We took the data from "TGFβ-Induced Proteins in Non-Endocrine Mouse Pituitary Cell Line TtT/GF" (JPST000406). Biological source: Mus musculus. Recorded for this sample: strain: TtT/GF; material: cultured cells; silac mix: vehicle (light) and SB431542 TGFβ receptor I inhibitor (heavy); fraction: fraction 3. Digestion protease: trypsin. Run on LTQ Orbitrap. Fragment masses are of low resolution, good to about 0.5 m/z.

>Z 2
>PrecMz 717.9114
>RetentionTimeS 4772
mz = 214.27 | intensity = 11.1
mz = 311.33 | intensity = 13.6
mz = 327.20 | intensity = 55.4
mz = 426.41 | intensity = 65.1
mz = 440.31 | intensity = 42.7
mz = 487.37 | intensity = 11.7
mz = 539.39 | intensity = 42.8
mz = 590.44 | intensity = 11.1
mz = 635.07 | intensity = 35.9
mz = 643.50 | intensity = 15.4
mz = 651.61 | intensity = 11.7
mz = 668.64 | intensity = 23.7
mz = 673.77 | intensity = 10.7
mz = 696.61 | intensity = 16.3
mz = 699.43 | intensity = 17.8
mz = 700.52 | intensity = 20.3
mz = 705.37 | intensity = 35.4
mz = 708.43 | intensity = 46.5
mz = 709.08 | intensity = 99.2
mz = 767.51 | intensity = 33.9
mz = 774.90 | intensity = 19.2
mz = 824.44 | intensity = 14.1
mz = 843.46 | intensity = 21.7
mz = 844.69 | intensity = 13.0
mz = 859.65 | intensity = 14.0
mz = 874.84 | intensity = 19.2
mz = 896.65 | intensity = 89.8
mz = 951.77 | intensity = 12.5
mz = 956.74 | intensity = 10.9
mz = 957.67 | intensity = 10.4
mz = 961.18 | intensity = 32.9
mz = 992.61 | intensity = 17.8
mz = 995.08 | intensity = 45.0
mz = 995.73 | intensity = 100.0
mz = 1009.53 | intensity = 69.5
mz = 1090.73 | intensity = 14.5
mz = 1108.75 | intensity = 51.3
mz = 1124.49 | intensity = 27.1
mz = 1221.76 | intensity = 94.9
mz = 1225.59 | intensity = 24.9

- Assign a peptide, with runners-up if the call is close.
  NVLIVEDIIDTGK[Label:13C(6)] - secure

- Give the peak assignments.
  - 995.73: y9
- 709.08: parent-H2O++
- 1221.76: y11
- 896.65: y8 or b8
- 1009.53: b9
- 426.41: y4
- 327.20: b3
- 1108.75: y10
- 539.39: y5 or b5
- 440.31: b4
- 767.51: y7
- 1124.49: b10
- 1225.59: b11
- 668.64: b6
- 992.61: b9-NH3
- 1090.73: y10-H2O
- 311.33: y3
- 214.27: b2

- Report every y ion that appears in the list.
  y3, y4, y7, y9, y10 and y11.